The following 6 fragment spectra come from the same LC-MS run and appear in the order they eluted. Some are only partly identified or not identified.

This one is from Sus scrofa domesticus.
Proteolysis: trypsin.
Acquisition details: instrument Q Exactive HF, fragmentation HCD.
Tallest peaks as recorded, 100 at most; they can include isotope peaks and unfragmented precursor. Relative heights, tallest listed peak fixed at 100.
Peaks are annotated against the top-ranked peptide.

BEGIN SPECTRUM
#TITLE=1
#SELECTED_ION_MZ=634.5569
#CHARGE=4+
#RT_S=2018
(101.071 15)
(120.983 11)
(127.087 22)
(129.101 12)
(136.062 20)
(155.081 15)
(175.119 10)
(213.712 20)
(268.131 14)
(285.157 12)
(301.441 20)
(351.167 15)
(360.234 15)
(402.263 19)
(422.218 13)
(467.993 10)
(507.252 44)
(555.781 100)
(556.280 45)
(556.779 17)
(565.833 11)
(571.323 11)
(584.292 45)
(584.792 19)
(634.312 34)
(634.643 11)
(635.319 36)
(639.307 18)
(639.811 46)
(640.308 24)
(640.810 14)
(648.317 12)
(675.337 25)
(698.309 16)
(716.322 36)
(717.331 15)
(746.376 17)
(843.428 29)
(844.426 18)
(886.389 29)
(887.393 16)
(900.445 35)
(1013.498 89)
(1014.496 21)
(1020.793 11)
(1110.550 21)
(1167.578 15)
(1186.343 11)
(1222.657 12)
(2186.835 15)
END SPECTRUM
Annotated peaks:
* 101.071 = imm(Q)
* 127.087 = int(GP-CO)
* 155.081 = int(GP)
* 175.119 = y1
* 360.234 = y3
* 422.218 = y8(2+)
* 507.252 = y10(2+)
* 555.781 = y11(2+)
* 556.280 = y11(2+) 13C
* 556.779 = y11(2+) 13C2
* 584.292 = y12(2+)
* 584.792 = y12(2+) 13C
* 639.307 = y13-H2O(2+)
* 639.811 = y13-NH3(2+)
* 640.308 = y13-NH3(2+) 13C
* 640.810 = y13-NH3(2+) 13C2
* 648.317 = y13(2+)
* 675.337 = y6
* 698.309 = b8-H2O
* 716.322 = b8
* 717.331 = b8 13C
* 746.376 = y7
* 843.428 = y8
* 844.426 = y8 13C
* 886.389 = b10
* 887.393 = b10 13C
* 900.445 = y9
* 1013.498 = y10
* 1014.496 = y10 13C
* 1110.550 = y11
* 1167.578 = y12
Peptide: GDTGAKGEP[+15.9949]GPTGVQGPP[+15.9949]GPAGEEGKR (low)

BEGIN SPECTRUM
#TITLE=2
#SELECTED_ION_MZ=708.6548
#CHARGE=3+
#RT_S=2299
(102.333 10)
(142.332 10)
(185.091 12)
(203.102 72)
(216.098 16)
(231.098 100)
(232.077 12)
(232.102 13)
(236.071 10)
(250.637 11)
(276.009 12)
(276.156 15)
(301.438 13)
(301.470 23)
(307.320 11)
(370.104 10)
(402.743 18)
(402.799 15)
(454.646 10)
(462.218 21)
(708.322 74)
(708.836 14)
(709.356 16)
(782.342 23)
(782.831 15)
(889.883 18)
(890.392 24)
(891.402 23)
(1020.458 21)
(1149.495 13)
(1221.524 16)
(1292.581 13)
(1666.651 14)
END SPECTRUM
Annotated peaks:
* 203.102 = y3(2+)
* 216.098 = int(SQ)
* 231.098 = b2
* 232.102 = b2 13C
* 276.156 = y2
* 462.218 = y4
* 782.342 = y15(2+)
* 889.883 = y17(2+)
* 890.392 = y17(2+) 13C
* 1020.458 = y9
* 1149.495 = y10
Peptide: TEISQSGQAAEEGKEDGEEK isolated at M+2 (high)
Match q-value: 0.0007

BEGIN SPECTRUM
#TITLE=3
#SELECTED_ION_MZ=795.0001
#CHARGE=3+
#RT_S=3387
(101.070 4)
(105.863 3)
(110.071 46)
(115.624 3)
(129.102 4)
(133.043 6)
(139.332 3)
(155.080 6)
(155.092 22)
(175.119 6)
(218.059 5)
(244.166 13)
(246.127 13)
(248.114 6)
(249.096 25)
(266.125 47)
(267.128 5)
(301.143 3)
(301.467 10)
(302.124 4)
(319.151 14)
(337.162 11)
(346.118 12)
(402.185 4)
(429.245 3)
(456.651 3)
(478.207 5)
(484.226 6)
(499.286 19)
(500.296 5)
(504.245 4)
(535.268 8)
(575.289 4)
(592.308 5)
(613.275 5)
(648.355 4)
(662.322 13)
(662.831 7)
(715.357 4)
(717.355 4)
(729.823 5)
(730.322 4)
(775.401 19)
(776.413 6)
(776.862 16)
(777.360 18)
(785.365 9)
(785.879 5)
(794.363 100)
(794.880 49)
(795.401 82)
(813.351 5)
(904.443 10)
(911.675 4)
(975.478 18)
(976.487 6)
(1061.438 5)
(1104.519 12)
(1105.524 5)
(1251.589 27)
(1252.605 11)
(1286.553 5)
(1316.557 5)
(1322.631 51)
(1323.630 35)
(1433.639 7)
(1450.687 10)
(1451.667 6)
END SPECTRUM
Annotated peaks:
* 101.070 = imm(Q)
* 110.071 = imm(H)
* 129.102 = y1-H2O
* 133.043 = a1
* 218.059 = b2
* 244.166 = y2
* 346.118 = b3
* 456.651 = b8(2+)
* 499.286 = y5
* 715.357 = y7
* 1061.438 = y10
* 1286.553 = y13
Peptide: C[+57.0215]GQC[+57.0215]PDGHALGPAGC[+57.0215]ETDPSAPK isolated at M+1 (high)
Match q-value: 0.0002

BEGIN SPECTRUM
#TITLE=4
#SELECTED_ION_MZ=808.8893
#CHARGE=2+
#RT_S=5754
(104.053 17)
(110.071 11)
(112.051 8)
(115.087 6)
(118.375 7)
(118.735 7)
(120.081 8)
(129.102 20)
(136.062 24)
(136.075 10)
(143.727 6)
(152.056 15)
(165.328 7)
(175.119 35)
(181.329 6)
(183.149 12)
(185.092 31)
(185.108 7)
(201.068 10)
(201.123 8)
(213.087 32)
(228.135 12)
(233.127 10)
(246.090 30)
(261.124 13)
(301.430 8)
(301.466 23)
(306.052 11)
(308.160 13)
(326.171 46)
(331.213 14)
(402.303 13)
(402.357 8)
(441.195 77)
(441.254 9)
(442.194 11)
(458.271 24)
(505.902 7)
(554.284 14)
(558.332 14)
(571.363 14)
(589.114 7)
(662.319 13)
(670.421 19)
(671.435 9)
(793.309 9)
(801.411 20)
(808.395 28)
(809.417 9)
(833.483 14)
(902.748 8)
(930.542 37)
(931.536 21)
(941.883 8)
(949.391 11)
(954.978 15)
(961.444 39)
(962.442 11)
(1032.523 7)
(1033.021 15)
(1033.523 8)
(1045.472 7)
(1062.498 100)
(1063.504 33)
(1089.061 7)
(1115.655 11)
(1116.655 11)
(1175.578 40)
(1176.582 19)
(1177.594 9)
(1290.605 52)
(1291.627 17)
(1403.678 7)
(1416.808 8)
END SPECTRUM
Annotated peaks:
* 175.119 = y1
* 185.092 = a2
* 213.087 = b2
* 228.135 = int(VQ)
* 308.160 = b3-H2O
* 326.171 = b3
* 331.213 = y3
* 441.195 = b4
* 441.254 = y4-H2O
* 554.284 = b5
* 558.332 = y5
* 801.411 = y7
* 961.444 = y8
* 962.442 = y8 13C
* 1045.472 = y9-NH3
* 1062.498 = y9
* 1063.504 = y9 13C
* 1175.578 = y10
* 1176.582 = y10 13C
* 1177.594 = y10 13C2
* 1290.605 = y11
* 1403.678 = y12
Peptide: DPLDITC[+57.0215]NEVQGVR isolated at M+1 (very high)
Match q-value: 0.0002

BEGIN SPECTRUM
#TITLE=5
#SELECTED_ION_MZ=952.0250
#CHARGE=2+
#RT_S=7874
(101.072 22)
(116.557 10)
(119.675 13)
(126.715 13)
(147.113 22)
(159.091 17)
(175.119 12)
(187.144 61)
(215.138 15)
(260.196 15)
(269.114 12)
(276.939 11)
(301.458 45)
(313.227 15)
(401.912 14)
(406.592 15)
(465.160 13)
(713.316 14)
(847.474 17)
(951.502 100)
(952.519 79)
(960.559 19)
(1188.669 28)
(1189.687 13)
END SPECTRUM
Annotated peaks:
* 101.072 = imm(Q)
* 147.113 = y1
* 187.144 = a2
* 215.138 = b2
* 260.196 = y2
* 847.474 = y7
* 960.559 = y8
* 1188.669 = y10
Peptide: TISAQNVDILQNTLMIK isolated at M+1 (high)
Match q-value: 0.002

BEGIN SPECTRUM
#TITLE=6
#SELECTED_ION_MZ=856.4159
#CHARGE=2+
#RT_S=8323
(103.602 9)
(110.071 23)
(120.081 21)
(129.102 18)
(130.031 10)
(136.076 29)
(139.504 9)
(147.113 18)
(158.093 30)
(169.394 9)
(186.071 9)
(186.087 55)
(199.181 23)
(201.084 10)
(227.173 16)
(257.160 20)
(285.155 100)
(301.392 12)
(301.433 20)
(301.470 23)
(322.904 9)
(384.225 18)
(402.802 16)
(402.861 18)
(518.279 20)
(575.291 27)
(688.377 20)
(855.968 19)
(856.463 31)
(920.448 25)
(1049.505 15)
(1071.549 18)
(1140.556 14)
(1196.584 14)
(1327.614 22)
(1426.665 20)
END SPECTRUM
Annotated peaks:
* 110.071 = imm(H)
* 120.081 = imm(F)
* 129.102 = y1-H2O
* 147.113 = y1
* 158.093 = a2
* 186.087 = b2
* 257.160 = a3
* 285.155 = b3
* 384.225 = b4
* 518.279 = y4
* 575.291 = y5
* 688.377 = y6
* 920.448 = y8
* 1049.505 = y9
* 1196.584 = y10
* 1327.614 = y11
* 1426.665 = y12
Peptide: NAVVMFETMIGHSFK isolated at M+1 (very high)
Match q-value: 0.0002